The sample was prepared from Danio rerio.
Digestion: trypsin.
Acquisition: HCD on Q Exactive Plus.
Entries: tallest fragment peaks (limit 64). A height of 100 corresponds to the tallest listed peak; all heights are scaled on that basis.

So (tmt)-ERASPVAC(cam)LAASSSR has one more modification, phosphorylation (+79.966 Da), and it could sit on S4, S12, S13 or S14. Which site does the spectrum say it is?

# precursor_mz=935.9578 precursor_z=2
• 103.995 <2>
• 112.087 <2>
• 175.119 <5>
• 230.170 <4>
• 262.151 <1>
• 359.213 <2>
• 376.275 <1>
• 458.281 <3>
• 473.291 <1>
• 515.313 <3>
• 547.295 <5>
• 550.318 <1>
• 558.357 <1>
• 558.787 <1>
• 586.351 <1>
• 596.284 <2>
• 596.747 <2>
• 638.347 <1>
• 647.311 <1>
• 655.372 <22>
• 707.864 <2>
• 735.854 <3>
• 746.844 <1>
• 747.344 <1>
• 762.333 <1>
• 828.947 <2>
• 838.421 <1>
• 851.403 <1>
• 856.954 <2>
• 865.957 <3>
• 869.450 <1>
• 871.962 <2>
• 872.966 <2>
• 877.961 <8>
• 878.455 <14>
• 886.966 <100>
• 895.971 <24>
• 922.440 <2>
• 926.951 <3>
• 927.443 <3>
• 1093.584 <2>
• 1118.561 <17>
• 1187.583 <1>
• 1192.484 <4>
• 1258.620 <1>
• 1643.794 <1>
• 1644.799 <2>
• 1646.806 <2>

The observation of b9 2+ at 647.311, y9 at 922.440 and y11 at 1118.561 is consistent with S4 and inconsistent with S12. With the modification on S4 there is a fit to b9 2+ at 647.311, y9 at 922.440 and y11 at 1118.561; with it on S13 there is not. Ion(s) b9 2+ at 647.311, y9 at 922.440 and y11 at 1118.561: match for S4, no match for S14. S4 bears the modification, and the peptide is (tmt)-ERAS(ph)PVAC(cam)LAASSSR.

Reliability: 0.99
What each peak is:
imm. R-NH3 112.087
y1 175.119
tag ion 230.170
y2 262.151
b1 359.213
b2 515.313
a3 558.357
b3 586.351
b9 2+ 647.311
b4-H3PO4 655.372
y14-H3PO4 2+ 707.864
y8 851.403
precursor-H3PO4 2+ 886.966
y9 922.440
precursor-H2O 2+ 926.951
precursor-NH3 2+ 927.443
y11 1118.561
y12-H3PO4 1187.583
y13-H3PO4 1258.620